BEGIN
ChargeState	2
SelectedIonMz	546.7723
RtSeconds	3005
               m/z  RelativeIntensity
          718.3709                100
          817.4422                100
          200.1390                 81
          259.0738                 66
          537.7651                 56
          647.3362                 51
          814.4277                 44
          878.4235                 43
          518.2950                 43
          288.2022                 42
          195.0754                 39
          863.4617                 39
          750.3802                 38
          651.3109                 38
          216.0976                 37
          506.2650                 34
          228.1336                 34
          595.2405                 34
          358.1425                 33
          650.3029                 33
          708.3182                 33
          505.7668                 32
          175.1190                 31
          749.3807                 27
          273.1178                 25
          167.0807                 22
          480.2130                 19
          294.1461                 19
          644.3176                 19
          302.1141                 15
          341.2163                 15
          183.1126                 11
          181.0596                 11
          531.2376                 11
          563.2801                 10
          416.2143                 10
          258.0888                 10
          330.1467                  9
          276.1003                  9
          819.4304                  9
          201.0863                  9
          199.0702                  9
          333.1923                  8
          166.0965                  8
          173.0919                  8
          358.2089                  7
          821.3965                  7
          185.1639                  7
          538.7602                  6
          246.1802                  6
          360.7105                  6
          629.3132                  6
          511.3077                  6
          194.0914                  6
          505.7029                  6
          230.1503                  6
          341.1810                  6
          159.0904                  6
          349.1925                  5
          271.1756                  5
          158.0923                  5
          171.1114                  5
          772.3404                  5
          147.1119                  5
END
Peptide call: QM(ox)VAETELR
How sure: 99%
Modified residues: oxidation on M2
Chemical formula: C44H77N13O17S
Bond coverage: 6 of 8
Protein: Delta-aminolevulinic acid dehydratase (B9G79_02255, A0A1Z3N4R8)
Location: 18-26
Organism: Bdellovibrio bacteriovorus
Peak assignments: 718.3709: y6, 817.4422: y7, 259.0738: b2-NH3, 537.7651: parent-H2O²⁺, 647.3362: y5, 518.2950: y4, 288.2022: y2, 358.1425: b3-NH3, 175.1190: y1, 258.0888: b2-H2O, 276.1003: b2, 629.3132: y5-H2O, 271.1756: y2-NH3, 158.0923: y1-NH3

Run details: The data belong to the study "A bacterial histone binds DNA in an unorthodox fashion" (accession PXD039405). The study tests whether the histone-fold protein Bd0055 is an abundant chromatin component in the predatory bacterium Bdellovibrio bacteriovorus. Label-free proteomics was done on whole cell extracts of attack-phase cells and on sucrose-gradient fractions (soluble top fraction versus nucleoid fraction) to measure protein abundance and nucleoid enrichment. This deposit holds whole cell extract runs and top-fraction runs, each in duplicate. Sample details: organism: Bdellovibrio bacteriovorus; material: cells; extract: whole cell extract; method: Q Exactive, HCD, 120 min gradient. Proteins were proteolysed with trypsin. Fragmentation by HCD.